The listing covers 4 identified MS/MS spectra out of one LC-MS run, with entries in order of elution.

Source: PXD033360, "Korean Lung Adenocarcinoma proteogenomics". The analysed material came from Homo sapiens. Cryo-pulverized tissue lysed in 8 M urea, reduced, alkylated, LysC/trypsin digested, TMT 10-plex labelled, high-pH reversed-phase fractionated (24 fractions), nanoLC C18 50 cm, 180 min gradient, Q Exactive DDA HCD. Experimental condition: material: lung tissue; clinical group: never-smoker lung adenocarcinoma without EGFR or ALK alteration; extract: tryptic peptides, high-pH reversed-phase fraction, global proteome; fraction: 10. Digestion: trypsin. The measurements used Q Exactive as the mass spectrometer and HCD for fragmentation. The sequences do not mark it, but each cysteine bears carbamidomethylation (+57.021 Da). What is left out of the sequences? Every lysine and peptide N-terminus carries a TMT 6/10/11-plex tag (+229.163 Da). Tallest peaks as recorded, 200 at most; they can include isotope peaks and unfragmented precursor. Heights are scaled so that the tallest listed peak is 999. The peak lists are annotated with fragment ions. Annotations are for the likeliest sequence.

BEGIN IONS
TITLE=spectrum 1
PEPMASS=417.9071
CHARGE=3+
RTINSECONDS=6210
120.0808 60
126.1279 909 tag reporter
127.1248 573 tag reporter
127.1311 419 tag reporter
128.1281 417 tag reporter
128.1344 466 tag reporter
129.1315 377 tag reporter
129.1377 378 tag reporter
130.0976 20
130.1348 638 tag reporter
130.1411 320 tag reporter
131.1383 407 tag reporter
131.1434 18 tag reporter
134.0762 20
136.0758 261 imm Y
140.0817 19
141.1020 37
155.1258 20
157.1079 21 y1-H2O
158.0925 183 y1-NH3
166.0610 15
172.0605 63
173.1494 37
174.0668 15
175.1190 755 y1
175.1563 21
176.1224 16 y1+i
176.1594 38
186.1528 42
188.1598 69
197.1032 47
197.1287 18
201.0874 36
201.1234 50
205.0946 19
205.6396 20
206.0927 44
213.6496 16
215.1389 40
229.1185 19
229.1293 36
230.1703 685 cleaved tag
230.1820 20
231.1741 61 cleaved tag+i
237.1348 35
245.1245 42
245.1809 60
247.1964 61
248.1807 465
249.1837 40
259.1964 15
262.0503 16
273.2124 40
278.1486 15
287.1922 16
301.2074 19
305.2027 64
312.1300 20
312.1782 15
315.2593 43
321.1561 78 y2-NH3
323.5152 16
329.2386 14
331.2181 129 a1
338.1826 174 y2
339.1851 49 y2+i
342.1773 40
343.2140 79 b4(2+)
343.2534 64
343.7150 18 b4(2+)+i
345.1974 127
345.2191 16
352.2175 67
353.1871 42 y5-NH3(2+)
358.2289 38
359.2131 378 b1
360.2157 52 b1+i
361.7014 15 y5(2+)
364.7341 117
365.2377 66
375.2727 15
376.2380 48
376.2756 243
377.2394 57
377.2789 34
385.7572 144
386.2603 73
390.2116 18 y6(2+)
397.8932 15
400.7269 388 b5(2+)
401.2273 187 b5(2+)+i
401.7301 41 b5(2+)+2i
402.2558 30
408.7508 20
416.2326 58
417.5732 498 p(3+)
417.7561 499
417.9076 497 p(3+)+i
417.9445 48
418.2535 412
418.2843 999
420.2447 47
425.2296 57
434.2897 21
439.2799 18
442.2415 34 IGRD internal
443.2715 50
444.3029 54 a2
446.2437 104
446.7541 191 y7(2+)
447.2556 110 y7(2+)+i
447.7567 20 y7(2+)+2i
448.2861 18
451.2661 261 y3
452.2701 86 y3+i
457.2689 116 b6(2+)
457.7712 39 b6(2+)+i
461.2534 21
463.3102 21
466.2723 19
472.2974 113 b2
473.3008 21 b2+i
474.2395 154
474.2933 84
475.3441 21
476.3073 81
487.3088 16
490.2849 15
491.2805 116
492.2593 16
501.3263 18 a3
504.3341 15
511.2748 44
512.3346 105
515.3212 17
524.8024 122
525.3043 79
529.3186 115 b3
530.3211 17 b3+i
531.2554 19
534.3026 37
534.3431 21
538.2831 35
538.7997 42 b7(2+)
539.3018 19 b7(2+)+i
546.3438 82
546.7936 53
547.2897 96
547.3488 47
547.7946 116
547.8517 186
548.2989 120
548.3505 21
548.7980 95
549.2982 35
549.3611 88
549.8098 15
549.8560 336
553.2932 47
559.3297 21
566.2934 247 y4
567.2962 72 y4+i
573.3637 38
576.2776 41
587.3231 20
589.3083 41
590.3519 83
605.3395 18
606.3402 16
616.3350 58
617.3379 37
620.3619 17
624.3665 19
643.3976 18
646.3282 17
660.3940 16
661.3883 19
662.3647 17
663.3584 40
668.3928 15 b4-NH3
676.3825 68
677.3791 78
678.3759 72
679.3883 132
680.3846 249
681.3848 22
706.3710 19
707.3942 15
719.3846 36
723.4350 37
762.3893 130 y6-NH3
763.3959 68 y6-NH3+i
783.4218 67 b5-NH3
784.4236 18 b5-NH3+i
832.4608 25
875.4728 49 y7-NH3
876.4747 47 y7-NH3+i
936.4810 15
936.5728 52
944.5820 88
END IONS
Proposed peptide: EIGRDLYR picked at isotope +1
Confidence: 0.99
Calculated monoisotopic mass: 1249.6982 Da
Matched intensity: 56%
Bonds covered: 7 of 7
Source protein: PDZ domain-containing protein 8 (PDZD8, Q8NEN9)
Protein's organism: Homo sapiens

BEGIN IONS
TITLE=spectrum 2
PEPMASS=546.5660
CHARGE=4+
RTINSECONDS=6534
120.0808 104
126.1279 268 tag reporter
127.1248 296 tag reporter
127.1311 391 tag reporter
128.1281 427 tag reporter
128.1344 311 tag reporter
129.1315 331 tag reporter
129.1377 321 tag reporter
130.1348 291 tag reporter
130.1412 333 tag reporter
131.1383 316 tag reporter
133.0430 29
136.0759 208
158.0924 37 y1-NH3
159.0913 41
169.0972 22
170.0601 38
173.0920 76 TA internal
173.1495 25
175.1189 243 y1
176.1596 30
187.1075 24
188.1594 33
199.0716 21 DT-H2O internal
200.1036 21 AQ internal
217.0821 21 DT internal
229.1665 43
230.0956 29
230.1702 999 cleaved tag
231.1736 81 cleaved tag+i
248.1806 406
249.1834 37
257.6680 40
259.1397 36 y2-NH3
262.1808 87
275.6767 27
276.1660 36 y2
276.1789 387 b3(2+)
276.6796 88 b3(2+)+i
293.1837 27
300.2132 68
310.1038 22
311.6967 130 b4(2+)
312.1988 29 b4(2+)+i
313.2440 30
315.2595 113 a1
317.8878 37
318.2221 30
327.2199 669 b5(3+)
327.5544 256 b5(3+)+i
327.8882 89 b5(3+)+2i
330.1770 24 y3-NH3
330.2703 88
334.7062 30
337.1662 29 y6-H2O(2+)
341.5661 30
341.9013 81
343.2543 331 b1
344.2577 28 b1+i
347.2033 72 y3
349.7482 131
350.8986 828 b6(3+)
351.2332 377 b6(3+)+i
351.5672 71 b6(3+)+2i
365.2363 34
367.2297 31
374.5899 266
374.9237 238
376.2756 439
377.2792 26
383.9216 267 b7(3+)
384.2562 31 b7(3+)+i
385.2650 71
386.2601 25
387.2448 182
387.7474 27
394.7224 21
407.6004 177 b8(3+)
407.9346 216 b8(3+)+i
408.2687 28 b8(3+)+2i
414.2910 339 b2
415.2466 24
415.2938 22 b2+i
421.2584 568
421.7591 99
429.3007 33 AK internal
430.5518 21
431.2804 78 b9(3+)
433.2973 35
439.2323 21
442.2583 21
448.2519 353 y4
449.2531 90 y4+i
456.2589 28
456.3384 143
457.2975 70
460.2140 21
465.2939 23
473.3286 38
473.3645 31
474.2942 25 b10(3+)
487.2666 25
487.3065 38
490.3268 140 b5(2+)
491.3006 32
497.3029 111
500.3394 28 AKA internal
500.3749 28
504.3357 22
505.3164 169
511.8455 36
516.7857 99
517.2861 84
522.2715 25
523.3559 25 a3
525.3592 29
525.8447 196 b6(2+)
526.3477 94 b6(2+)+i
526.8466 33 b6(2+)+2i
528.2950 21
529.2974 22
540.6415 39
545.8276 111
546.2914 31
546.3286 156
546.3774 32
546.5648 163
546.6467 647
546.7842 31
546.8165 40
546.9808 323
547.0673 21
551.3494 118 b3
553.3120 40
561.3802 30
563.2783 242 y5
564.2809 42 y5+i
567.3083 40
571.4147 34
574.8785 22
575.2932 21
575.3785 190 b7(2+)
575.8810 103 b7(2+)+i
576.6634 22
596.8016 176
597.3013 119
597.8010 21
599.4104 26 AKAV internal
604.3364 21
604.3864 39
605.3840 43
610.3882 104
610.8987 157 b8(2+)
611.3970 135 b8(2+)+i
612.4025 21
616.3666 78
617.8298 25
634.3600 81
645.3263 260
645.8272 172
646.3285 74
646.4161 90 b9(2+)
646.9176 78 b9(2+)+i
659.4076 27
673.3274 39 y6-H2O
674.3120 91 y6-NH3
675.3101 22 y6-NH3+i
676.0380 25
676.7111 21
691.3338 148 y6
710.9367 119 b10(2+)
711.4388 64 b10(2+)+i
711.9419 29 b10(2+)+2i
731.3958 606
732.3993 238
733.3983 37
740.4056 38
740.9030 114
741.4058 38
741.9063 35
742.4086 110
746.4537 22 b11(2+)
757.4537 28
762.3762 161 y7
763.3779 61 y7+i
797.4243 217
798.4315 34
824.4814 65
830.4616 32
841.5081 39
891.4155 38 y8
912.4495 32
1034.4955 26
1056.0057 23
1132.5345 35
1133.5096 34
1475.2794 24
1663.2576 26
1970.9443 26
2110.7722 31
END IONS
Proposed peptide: IAHAKAVAAEAQDTATR picked at isotope +1
Confidence: 0.99
Calculated monoisotopic mass: 2181.2272 Da
Matched intensity: 56%
Bonds covered: 16 of 16
Source protein: Laminin subunit alpha-5 (LAMA5, O15230)
Protein's organism: Homo sapiens

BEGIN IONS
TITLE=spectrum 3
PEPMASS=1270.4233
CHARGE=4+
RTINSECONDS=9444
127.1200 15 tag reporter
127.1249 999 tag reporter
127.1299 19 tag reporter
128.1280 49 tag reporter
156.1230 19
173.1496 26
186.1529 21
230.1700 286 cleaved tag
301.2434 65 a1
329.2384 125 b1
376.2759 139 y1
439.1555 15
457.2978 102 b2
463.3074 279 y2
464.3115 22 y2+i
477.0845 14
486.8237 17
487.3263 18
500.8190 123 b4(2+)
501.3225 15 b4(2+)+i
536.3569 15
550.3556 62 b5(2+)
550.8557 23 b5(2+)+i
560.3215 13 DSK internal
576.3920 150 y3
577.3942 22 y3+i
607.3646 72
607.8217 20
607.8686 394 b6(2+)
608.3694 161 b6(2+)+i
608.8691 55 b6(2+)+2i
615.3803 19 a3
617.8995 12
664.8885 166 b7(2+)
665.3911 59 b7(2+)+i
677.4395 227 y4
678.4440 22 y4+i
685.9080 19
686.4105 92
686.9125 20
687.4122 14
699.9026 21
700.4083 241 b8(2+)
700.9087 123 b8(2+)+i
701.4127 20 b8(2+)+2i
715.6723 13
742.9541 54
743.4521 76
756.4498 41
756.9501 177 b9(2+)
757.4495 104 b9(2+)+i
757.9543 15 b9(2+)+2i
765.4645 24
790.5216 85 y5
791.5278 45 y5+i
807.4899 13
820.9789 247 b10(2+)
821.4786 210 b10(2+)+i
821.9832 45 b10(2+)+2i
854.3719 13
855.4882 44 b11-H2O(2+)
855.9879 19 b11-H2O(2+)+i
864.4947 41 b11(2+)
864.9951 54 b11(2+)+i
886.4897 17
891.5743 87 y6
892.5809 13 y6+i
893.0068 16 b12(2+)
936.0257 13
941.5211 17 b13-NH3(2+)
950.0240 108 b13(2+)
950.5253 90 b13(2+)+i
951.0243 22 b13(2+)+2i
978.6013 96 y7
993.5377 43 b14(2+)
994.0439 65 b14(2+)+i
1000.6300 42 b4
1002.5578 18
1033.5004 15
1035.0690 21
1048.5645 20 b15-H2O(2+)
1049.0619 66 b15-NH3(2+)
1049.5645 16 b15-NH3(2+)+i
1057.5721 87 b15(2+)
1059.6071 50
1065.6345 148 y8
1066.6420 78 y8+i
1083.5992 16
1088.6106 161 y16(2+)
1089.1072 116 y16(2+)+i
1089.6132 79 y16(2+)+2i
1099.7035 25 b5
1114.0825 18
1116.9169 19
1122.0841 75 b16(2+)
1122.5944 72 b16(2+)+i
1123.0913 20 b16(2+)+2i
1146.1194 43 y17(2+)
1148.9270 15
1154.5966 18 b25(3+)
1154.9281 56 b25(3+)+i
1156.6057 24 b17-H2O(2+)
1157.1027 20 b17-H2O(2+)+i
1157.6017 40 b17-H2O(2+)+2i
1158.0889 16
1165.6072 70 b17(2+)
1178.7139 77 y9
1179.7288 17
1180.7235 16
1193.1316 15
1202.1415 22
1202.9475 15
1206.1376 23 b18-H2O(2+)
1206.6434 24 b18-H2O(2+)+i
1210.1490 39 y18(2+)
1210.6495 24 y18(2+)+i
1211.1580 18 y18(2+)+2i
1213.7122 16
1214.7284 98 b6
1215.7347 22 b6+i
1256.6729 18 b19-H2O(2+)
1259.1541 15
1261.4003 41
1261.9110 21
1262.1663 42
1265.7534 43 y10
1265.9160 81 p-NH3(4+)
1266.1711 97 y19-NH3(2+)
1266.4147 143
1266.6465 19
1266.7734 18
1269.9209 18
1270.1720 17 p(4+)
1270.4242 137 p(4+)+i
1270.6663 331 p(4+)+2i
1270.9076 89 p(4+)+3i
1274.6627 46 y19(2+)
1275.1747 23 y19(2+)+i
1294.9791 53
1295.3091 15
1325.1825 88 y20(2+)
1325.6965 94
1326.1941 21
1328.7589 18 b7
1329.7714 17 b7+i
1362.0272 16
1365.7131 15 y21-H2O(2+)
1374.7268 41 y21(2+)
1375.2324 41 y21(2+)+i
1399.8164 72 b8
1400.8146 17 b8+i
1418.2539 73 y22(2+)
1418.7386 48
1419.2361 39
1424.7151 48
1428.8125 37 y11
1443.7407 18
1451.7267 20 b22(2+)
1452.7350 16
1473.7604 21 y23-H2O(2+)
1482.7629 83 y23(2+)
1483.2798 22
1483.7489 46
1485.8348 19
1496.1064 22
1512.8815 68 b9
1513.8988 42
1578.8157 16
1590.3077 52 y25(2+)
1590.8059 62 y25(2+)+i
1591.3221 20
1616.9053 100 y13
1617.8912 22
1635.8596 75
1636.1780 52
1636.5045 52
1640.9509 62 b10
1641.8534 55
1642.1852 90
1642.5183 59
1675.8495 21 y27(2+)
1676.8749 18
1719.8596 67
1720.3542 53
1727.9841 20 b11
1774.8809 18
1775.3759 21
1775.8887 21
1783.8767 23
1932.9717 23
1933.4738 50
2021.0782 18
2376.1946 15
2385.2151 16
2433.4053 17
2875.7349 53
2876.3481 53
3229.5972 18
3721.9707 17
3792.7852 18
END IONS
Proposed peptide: VQWKVDNALQSGNSQESVTEQDSKDSTYSLSSTLTLSK picked at isotope +1
Confidence: 0.99
Calculated monoisotopic mass: 5076.6550 Da
Matched intensity: 77%
Bonds covered: 33 of 37

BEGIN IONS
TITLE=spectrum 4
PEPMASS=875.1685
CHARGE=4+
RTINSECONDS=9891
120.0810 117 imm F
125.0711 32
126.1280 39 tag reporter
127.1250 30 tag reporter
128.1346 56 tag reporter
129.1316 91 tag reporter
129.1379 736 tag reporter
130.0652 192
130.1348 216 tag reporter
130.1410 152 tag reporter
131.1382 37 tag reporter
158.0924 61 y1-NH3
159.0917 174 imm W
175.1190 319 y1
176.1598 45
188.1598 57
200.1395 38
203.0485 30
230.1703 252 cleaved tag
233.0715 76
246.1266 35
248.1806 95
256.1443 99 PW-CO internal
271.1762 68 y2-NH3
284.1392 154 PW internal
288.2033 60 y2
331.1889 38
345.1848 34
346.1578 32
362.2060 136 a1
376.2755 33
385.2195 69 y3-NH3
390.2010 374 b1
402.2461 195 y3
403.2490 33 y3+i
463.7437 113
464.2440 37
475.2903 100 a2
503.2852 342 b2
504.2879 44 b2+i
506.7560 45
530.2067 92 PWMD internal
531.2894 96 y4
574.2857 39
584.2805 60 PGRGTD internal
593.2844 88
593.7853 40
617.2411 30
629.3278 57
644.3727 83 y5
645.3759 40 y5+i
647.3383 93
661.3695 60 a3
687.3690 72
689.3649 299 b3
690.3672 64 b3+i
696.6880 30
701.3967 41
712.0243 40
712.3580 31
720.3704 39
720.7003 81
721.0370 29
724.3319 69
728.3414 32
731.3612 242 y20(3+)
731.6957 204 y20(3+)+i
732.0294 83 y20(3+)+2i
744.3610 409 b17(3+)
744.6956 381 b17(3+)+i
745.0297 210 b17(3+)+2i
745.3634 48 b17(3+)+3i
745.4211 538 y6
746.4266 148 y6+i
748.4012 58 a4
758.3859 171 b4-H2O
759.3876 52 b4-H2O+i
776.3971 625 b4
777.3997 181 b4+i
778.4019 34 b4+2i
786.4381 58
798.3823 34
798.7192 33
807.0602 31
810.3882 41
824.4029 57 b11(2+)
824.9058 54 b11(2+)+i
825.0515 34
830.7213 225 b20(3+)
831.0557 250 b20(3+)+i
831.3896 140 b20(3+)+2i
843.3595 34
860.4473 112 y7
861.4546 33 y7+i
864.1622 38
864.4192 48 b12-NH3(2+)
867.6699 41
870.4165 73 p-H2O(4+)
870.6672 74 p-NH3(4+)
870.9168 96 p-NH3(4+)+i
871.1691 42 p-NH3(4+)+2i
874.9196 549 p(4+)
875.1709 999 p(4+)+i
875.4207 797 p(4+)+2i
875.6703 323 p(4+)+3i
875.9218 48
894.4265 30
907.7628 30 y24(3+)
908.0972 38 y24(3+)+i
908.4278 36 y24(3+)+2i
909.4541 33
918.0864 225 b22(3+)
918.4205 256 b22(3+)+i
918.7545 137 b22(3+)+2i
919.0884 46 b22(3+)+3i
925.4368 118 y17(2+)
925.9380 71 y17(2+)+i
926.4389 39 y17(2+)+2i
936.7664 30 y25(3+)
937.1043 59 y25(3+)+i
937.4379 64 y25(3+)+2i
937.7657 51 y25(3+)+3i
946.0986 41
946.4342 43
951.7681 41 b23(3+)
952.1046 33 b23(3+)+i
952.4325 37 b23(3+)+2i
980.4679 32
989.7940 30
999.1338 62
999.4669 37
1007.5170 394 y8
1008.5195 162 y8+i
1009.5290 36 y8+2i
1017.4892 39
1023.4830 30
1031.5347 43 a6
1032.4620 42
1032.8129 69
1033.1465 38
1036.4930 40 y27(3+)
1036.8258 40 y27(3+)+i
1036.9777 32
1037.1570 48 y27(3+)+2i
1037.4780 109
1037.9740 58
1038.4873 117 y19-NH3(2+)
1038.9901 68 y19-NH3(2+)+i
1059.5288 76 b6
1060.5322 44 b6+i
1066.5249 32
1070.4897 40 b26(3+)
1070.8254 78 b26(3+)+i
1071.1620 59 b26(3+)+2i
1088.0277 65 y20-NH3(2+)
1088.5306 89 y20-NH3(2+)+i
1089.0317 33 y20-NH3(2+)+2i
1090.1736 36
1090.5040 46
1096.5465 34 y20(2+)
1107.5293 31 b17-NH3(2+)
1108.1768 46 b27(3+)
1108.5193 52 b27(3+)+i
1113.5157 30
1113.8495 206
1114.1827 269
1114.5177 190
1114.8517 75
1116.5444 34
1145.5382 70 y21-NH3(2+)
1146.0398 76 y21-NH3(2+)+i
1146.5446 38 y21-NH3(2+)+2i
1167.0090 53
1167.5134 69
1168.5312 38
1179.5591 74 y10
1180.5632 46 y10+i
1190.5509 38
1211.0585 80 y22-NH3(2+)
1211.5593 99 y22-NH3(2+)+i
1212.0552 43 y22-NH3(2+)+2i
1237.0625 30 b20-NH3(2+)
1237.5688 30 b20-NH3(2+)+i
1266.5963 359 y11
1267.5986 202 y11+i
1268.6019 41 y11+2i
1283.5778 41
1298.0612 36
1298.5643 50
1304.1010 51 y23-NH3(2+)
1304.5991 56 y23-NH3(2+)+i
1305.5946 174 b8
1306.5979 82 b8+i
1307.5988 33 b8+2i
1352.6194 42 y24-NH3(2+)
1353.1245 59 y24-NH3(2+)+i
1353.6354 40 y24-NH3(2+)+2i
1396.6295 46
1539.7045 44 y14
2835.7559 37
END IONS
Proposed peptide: CLWSPWMDVSRPGRGTDSGDFDTLENLR picked at isotope +1
Confidence: 0.99
Calculated monoisotopic mass: 3495.6503 Da
Matched intensity: 80%
Bonds covered: 18 of 27
Source protein: Mucin-5AC (MUC5AC, P98088)
Protein's organism: Homo sapiens